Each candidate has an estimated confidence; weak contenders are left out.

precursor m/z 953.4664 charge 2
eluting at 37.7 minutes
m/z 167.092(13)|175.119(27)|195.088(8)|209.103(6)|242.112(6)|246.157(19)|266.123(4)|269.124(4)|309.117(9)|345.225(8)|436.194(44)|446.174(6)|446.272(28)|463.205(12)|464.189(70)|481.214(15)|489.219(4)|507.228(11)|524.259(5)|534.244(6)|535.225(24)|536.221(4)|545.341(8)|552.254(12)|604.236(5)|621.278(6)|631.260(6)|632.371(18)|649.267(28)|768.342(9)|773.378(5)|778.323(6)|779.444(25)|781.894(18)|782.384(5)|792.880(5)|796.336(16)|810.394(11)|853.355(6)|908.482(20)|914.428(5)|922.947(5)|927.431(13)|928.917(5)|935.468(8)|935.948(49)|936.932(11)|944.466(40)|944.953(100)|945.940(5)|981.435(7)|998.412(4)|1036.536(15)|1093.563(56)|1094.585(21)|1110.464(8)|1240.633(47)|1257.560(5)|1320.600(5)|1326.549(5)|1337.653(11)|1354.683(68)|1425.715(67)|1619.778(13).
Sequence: QTGH(cam)ANFGQEFSVTVAR
Confidence: doubtful
Close rivals: nothing close
Fragment matches:
y1 175.119
y2 246.157
H(cam)A internal 266.123
b3-18 269.124
y3 345.225
y4 446.272
b4-18 463.205
b4-17 464.189
b4 481.214
a5 524.259
b5-18 534.244
b5-17 535.225
y5 545.341
b5 552.254
y6 632.371
b6-17 649.267
y7 779.444
b7-17 796.336
y14^2 810.394
b8-17 853.355
y8 908.482
parent-18^2 944.466
parent-17^2 944.953
y9 1036.536
y10 1093.563
b10-17 1110.464
y11 1240.633
y12-17 1337.653
y12 1354.683
y13 1425.715
y14 1619.778

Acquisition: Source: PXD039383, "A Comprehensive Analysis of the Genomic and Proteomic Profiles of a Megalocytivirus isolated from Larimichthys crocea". Source organism: Megalocytivirus sp. Sample conditions: strain: FD201807; material: purified virions; genome: OQ475017. The peptides result from digestion with trypsin. The instrument in this experiment was Q Exactive HF; ions were fragmented by HCD.